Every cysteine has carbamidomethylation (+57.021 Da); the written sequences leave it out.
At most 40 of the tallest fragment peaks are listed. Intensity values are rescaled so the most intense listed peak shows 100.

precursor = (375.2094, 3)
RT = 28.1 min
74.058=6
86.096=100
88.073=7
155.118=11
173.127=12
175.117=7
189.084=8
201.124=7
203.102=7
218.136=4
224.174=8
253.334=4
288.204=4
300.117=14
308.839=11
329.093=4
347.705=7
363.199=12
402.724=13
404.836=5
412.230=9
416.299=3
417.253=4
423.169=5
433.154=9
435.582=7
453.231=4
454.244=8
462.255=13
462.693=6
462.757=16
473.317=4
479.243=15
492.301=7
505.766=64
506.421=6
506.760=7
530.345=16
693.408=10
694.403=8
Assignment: LSTEYGGLKR - 99%
PTMs: none
Elemental formula: C49H82N14O16
Calculated mass: 1122.6033 Da
Backbone bonds with an ion: 7 of 9
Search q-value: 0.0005
Source protein: Small ribosomal subunit protein eS19 (rps19R, I3R5X7)
Protein positions: 71-80
Protein's organism: Haloferax mediterranei
Precursor neutral mass: 1122.606 Da
Residues whose order the peaks leave open: T3-E4, L8-K9
Ions assigned:
immonium L/I: 86.096
y9(2+): 505.766
y5: 530.345
y8(2+): 462.255
y7-H2O(2+): 402.724
a2: 173.127
y6: 693.408
y1: 175.117
b2: 201.124
y4: 473.317
y3: 416.299

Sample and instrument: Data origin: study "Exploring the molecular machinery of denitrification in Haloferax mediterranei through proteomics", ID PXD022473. Organism of origin: Haloferax mediterranei ATCC 33500. Conditions of this sample: strain: R-4 (ATCC 33500); material: membrane fraction (detergent micelles); genotype: wild type; treatment: anaerobic with 50 mM nitrate (denitrifying); time: 6 days anaerobic incubation; medium: 20% salt water with 0.5% yeast extract; extract: Triton X-100 solubilised membrane proteins; method: reversed-phase peptide LC, positive ESI QTOF, Auto MS/MS. The protease here was trypsin. The fragments were produced by CID.